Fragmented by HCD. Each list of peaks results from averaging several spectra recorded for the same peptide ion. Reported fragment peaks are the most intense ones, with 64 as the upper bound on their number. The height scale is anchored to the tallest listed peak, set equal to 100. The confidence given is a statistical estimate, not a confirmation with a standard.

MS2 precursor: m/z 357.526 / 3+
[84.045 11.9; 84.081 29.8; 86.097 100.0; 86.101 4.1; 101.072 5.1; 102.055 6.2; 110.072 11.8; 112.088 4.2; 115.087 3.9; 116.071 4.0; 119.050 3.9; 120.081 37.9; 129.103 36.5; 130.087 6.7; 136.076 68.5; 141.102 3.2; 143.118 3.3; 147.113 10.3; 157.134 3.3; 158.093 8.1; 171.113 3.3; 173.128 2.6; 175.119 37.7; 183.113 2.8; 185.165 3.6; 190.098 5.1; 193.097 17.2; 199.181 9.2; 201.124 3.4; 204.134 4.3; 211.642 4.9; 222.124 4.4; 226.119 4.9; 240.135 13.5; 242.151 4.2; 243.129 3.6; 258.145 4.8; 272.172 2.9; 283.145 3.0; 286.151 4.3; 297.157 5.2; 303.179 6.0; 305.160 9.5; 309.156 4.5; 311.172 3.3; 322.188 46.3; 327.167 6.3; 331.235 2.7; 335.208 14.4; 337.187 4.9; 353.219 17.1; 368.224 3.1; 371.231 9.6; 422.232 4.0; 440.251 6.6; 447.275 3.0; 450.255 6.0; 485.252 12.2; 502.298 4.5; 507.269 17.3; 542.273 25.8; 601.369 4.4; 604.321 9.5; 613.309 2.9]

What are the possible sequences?
EKISAGYFR
P(correct): 0.99

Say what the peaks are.
E-H2O immonium 84.045, K-NH3 immonium 84.081, L/I immonium 86.097, a1 102.055, R-NH3 immonium 112.088, F immonium 120.081, Y immonium 136.076, y1-NH3 158.093, int IS-CO 173.128, y1 175.119, int IS-H2O 183.113, int IS 201.124, b2-H2O 240.135, y3++ 243.129, b2 258.145, y2-NH3 305.160, y2 322.188, b3-H2O 353.219, b3 371.231, b4-H2O 440.251, y3 485.252, y4 542.273, y5 613.309

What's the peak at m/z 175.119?
m/z 175.119 is labelled y1, which refers to the last residue (R), charge 1+.

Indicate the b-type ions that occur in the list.
b2 and b3.

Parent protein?
Glutamate--cysteine ligase (gshA, P0A6W9), residues 174 to 182.